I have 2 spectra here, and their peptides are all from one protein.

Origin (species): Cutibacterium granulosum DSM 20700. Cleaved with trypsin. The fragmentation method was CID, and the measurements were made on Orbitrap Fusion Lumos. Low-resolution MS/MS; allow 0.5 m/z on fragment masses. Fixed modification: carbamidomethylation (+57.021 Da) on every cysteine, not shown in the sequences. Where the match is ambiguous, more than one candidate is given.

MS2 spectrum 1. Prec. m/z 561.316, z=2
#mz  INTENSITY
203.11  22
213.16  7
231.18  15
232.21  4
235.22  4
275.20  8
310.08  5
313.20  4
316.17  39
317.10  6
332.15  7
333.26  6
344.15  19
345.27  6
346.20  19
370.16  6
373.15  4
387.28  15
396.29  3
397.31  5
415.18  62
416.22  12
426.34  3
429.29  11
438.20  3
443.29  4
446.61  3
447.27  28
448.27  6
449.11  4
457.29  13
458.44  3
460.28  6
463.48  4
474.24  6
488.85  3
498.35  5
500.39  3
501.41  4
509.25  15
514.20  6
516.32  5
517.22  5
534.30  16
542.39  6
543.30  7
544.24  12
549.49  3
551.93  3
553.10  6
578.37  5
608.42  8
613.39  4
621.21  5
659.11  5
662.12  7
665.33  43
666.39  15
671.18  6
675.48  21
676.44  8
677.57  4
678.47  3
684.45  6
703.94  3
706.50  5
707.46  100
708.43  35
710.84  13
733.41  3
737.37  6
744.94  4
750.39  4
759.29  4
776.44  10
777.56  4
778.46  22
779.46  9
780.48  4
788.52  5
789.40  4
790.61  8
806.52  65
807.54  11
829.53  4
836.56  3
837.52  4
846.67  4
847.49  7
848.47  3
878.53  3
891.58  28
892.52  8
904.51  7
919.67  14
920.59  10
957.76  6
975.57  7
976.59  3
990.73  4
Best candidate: SDIVFITAGAK - 0.99
Explained peaks:
ion	m/z
b2	203.11
y3	275.20
b3	316.17
y4	346.20
a4	387.28
b4-H2O	397.31
b4	415.18
b4 13C	416.22
y5-H2O	429.29
y5	447.27
y5 13C	448.27
a5	534.30
y6-H2O	542.39
b5-H2O	544.24
b6	675.48
b6 13C	676.44
y7	707.46
y7 13C	708.43
b7	776.44
b7 13C	777.56
y8-H2O	788.52
y8	806.52
y8 13C	807.54
b8-H2O	829.53
b8	847.49
b8 13C	848.47
b9	904.51
y9	919.67
y9 13C	920.59
b10	975.57
b10 13C	976.59

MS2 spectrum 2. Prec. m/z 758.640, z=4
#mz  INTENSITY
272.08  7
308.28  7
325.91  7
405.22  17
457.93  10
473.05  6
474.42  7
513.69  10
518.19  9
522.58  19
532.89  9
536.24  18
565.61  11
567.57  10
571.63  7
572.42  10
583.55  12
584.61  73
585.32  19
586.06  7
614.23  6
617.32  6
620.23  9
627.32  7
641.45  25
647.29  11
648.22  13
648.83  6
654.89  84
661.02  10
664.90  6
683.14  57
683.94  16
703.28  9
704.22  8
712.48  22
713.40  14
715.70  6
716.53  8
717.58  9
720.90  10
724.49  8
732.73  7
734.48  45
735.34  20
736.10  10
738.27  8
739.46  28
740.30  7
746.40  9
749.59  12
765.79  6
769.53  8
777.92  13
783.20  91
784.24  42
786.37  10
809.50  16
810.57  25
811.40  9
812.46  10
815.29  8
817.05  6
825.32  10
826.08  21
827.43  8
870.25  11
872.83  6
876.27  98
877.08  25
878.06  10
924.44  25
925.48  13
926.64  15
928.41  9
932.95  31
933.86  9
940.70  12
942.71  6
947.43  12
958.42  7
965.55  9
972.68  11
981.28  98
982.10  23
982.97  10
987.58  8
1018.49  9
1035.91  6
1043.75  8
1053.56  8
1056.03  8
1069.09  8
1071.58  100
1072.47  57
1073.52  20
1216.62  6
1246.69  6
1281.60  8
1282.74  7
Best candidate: IVGEHGDSEFPLWSIAQISGVPIHEWK - 0.99
Explained peaks:
ion	m/z
y14³⁺	522.58
b5	536.24
y10²⁺	583.55
y15³⁺	584.61
b12²⁺	641.45
y12²⁺	683.14
y5	712.48
b13²⁺	734.48
y13²⁺	739.46
b14²⁺	777.92
y14²⁺	783.20
y6	809.50
b16²⁺	870.25
y15²⁺	876.27
b9	924.44
b9 13C	925.48
y16²⁺	932.95
y25³⁺	940.70
y8	965.55
y17²⁺	981.28
b10	1071.58
b10 13C	1072.47
b12	1281.60
b12 13C	1282.74

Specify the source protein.
L-lactate dehydrogenase (ldh, U1FA75).

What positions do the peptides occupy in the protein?
SDIVFITAGAK (76-86), IVGEHGDSEFPLWSIAQISGVPIHEWK (176-202).

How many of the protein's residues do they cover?
The protein has 318 residues and they cover 38 of them (12%).